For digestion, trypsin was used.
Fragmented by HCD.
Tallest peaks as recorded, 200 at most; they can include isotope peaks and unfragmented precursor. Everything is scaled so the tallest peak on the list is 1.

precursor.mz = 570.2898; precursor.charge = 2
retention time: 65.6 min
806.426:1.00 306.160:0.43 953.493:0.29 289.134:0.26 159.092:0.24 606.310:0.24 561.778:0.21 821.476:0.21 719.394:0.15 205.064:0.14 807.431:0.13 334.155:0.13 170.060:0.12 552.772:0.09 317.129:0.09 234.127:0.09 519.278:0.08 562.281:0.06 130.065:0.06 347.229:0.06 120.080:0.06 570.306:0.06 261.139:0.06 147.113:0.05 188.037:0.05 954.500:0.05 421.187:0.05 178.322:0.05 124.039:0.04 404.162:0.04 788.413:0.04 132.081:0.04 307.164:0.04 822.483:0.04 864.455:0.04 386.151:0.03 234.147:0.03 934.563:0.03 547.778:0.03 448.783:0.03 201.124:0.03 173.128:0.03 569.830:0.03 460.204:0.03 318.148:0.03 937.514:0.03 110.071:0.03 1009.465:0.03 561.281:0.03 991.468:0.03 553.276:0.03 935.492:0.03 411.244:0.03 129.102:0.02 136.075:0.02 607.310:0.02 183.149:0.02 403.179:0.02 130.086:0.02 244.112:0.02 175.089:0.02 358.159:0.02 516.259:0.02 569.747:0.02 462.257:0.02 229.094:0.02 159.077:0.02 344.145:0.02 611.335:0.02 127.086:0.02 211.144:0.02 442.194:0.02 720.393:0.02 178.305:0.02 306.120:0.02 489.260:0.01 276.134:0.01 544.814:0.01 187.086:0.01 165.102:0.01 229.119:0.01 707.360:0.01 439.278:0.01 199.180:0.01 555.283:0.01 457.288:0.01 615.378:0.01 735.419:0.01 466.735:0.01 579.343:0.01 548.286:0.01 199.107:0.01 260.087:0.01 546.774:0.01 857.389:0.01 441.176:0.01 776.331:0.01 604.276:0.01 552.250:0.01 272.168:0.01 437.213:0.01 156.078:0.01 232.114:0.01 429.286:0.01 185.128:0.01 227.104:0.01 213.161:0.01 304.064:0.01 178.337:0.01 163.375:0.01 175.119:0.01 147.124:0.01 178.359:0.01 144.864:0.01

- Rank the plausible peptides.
  WFSISGDLSK, 0.99

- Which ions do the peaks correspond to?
  imm F 120.080; y1-H2O+ 129.102; y1-NH3+ 130.086; y1+ 147.113; imm W 159.092; int SI-CO 173.128; int SI 201.124; int DL 229.119; y2+ 234.147; int SGD 260.087; a2+ 306.160; a2+ iso1 307.164; b2+ 334.155; y3+ 347.229; b3-H2O+ 403.179; b3+ 421.187; y4+ 462.257; b4-H2O+ 516.259; y5+ 519.278; precursor-H2O++ 561.281; precursor-NH3++ 561.778; precursor-NH3++ iso1 562.281; y6+ 606.310; y6+ iso1 607.310; y7+ 719.394; y7+ iso1 720.393; y8-H2O+ 788.413; y8+ 806.426; y8+ iso1 807.431; y9-H2O+ 935.492; y9+ 953.493; y9+ iso1 954.500